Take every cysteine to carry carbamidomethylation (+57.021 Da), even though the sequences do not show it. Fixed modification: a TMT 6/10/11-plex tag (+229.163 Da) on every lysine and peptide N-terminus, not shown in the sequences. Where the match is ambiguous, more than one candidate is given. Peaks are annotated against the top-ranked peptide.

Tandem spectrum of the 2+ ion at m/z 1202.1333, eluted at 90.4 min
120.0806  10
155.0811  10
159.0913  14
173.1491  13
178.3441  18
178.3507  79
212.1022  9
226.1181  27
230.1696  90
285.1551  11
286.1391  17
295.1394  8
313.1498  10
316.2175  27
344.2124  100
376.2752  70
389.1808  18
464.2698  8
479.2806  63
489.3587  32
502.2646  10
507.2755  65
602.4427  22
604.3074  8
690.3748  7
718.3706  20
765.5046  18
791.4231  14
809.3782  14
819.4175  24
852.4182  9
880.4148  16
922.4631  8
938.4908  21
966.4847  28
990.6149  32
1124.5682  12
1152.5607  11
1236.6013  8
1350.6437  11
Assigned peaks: 120.0806 is Imm-F; 159.0913 is Imm-W; 212.1022 is PN internal; 226.1181 is PQ internal; 230.1696 is whole tag; 295.1394 is PNT-H2O internal; 313.1498 is PNT internal; 316.2175 is a1; 344.2124 is b1; 376.2752 is y1; 389.1808 is PQY internal; 479.2806 is a2; 489.3587 is y2; 502.2646 is PQYL internal; 507.2755 is b2; 602.4427 is y3; 690.3748 is a4; 718.3706 is b4; 765.5046 is y4; 791.4231 is a5; 819.4175 is b5; 938.4908 is a6; 966.4847 is b6; 990.6149 is y6; 1124.5682 is a7; 1152.5607 is b7
Sequences that fit:
* NYPNTFWM(+15.99)NPQYLIK (high, 99%)
Mods: oxidation on M8
Precursor mass error: +0.9 ppm
Intensity explained: 77%
Cleavages seen: 11 of 14
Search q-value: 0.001
Observed mass: 2402.252 Da

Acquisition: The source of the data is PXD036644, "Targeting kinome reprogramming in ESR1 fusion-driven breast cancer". The study's record names Homo sapiens and Mus musculus. The sample: material: patient-derived xenograft tumor; clinical group: ER-positive breast cancer; fraction: 04. The sample was digested using trypsin. The instrument in this experiment was LTQ Orbitrap; ions were fragmented by HCD.